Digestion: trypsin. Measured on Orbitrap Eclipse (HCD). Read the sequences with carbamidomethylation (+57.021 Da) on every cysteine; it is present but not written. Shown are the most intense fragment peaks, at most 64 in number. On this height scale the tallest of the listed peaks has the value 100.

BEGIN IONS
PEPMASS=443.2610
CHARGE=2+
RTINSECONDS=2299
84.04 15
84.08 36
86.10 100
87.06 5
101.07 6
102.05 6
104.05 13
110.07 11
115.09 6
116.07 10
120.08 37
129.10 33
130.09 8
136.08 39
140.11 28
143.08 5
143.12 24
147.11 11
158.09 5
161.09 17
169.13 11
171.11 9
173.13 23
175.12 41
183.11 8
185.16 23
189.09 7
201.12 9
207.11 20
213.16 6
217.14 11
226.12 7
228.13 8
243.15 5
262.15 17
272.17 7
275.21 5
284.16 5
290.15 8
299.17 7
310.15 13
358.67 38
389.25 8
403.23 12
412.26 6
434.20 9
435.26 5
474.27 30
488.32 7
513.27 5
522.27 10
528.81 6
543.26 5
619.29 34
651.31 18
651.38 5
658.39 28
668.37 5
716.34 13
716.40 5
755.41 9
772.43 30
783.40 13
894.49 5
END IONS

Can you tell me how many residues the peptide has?
7 residues in total.

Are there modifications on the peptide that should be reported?
Yes. Modification(s): propionylation on K3.

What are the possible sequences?
INK[Propionyl]ALDR
Reliability: 0.90

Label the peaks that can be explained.
- 86.10: Imm-L/I
- 87.06: Imm-N
- 158.09: y1-NH3
- 175.12: y1
- 228.13: b2
- 290.15: y2
- 403.23: y3
- 412.26: b3
- 474.27: y4
- 658.39: y5
- 755.41: y6-NH3
- 772.43: y6

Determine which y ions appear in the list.
y1, y2, y3, y4, y5 and y6.

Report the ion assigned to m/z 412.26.
The signal at m/z 412.26 is annotated b3: the first 3 residues (INK), charge 1+.